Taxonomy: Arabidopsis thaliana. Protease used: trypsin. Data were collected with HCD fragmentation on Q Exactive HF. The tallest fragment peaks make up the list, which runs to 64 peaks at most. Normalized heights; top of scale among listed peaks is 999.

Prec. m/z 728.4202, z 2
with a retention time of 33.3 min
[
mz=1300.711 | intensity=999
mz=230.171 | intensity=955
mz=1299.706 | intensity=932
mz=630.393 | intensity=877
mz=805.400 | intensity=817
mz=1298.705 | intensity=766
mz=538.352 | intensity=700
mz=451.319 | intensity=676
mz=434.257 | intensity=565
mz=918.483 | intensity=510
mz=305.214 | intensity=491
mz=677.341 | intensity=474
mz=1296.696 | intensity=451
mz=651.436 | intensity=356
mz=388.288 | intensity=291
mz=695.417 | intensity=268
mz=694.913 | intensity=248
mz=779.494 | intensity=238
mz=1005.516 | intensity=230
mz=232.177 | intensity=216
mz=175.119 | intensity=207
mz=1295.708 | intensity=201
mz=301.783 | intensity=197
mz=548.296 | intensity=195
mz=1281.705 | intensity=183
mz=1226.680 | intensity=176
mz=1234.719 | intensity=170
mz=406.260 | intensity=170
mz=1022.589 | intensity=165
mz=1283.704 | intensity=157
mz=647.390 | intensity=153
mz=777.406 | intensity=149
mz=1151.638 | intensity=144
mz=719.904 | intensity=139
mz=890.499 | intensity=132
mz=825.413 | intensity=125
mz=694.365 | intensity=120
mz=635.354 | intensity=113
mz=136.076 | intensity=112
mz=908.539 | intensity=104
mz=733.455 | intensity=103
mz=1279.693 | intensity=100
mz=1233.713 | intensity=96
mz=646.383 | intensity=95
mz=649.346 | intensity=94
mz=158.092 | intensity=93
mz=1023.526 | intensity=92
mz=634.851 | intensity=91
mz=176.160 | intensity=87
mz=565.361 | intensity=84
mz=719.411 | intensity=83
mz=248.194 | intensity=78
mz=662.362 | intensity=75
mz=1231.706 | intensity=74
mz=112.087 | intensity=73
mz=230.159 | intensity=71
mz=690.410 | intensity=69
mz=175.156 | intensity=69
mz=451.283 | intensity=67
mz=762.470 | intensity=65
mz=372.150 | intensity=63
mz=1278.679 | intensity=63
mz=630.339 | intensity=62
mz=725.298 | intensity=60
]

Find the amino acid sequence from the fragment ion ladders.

With m/z 728.4202 and charge 2+, the precursor has a neutral mass of 1454.826 Da.

y series, C-terminal end first, starting from the mass of water plus a proton (19.018):
y1 451.319: +432.301 = K(+304.21)
y2 538.352: +87.033 = S
y3 651.436: +113.084 = L/I
y4 779.494: +128.058 = Q
y5 908.539: +129.045 = E
Delta (MH+ - last y): 547.29 = possibly D + Q, or E + N, or G + W, after taking off the terminal +304.21 (order not shown)

b-ion ladder, read starting at the N-terminus, from a single proton (1.007):
b1 434.257: +433.250 = E with the terminal +304.21
b2 548.296: +114.039 = N
b3 677.341: +129.045 = E
b4 805.400: +128.059 = Q
b5 918.483: +113.083 = L/I
b6 1005.516: +87.033 = S
Step from the last b ion to MH+ less water: 432.31 = K(+304.21)

The peptide comes out as (+304.21)-ENEQLSK(+304.21), calculated mass 1454.823 Da. The ladders do not distinguish L from I.

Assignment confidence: secure, 99%
Fragment assignments: b4 805.40 | y2 538.35 | y1 451.32 | b1 434.26 | b5 918.48 | intact tag 305.21 | b3 677.34 | y3 651.44 | y4 779.49 | b6 1005.52 | b2 548.30 | a1 406.26 | a4 777.41 | parent-NH3²⁺ 719.90 | y5 908.54 | a3 649.35 | parent-H2O²⁺ 719.41 | y4-NH3 762.47 | NEQ internal 372.15